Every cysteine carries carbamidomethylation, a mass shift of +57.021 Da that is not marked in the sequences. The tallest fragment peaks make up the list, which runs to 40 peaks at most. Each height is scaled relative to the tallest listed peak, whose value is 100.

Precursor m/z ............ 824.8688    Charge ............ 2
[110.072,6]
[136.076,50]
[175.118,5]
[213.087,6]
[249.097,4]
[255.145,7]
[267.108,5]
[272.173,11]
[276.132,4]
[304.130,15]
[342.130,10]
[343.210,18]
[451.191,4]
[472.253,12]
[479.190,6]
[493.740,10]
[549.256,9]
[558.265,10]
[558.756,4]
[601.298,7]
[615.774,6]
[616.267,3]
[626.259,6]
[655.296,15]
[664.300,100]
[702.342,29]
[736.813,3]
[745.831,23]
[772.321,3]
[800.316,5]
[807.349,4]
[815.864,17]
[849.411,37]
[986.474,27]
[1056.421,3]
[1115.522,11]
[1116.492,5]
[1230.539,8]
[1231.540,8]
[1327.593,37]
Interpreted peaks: y1 +R (175.118) | y2 +P (272.173) | y3 +A (343.210) | y4 +E (472.253) | y5 +E (601.298) | y6 +T (702.342) | y7 +F (849.411) | y8 +H (986.474) | y8^2 (493.740) | y9 +E (1115.522) | y9^2 (558.265) | y10 +D (1230.539) | y10^2 (615.774) | y11 +P (1327.593) | y11^2 (664.300) | y12^2 +Y (745.831) | b7 (800.316) | y2-17 (255.145) | y9-18^2 (549.256) | y11-18^2 (655.296) | b3-18 (304.130) | precursor-18^2 (815.864) | internal PD (213.087) | internal EH-18 (249.097) | internal EH (267.108) | internal PDE (342.130) | internal PDEH (479.190) | internal PDEHF (626.259) | imm H (110.072) | imm Y (136.076) | y10 13C (1231.540)
Top hit: GTYPDEHFTEEAPR - high, 99%
Elemental formula: C72H101N19O26 | Monoisotopic mass: 1647.7165 Da | Precursor mass error: +4.0 ppm | Cleavages seen: 12 of 13 | Neutral mass: 1647.723 Da | Order not fixed by the main ion series: G1-T2

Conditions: The material is from Homo sapiens. The method of fragmentation was HCD.